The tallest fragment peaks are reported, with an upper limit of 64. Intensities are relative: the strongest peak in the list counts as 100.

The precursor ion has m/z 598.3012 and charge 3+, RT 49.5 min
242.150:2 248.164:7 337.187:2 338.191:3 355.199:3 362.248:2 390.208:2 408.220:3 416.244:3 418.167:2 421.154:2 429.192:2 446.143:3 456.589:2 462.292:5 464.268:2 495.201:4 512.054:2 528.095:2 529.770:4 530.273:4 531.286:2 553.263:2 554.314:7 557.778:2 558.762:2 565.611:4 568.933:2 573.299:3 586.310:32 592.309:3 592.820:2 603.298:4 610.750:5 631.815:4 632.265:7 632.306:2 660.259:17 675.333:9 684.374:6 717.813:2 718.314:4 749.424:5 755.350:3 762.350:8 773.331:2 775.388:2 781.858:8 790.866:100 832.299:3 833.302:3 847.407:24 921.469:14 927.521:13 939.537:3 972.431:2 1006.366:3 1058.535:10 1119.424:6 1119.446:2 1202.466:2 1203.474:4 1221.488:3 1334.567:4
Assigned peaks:
ion	m/z
y2	248.164
y4	462.292
y6	749.424
y8	921.469
y9	1058.535
y9^2	529.770
y10^2	603.298
y11^2	631.815
y12^2	675.333
y13^2	762.350
y14^2	790.866
y15^2	847.407
y14-H2O^2	781.858
int. SGFH	429.192
y9^2 13C	530.273
Peptide: VIGC[Propionamide]SGFHGDC[Propionamide]LTLTK (confident, 99%)
Modified residues: propionamide on C4 and propionamide on C11 | Calculated monoisotopic mass: 1791.8648 Da | Precursor mass error: +9.5 ppm | Backbone bonds with an ion: 11 of 15 | Protein match: Proteasome subunit beta type-1 (PSMB1, P20618) | Position in protein: 79-94 | Species: Homo sapiens

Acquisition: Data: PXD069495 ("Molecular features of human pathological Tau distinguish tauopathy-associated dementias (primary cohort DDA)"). Organism: Homo sapiens. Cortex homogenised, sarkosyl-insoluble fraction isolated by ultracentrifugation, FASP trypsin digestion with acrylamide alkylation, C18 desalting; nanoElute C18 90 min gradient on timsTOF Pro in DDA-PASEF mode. Recorded for this sample: material: cerebral cortex; clinical group: Alzheimer disease; extract: sarkosyl-insoluble fraction. Digestion: trypsin. Note that the instrument was timsTOF Pro.